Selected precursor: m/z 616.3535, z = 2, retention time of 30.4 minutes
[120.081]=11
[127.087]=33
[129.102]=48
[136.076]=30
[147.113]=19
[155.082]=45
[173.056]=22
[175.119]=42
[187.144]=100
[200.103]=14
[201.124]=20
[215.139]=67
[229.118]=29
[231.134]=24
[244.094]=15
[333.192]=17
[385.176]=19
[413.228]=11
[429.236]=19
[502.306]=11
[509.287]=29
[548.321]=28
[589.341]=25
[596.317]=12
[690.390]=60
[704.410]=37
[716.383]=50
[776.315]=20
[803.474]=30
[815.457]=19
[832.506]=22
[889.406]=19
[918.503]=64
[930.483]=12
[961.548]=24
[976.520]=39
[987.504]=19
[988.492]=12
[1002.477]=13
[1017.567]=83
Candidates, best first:
  TIVDITSAKQR 0.99
Elemental formula: C52H94N16O18
Share of listed intensity explained: 48%
Bonds covered: 7 of 10
Residues the ladder does not order: T1-I2, A8-Q10
Peak labels:
175.119: y1 +R
502.306: y4 +AKQ
589.341: y5 +S
690.390: y6 +T
803.474: y7 +I
918.503: y8 +D
1017.567: y9 +V
509.287: y9(2+)
215.139: b2 +TI
429.236: b4 +VD
187.144: a2
201.124: internal-DI-28
229.118: internal-DI

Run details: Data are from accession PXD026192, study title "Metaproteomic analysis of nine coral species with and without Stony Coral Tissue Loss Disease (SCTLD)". Recorded for this sample: organism: Pseudodiploria strigosa; material: coral nubbin (tissue with skeleton). Cleavage enzyme: trypsin. The experiment used Orbitrap Fusion Lumos as its mass spectrometer.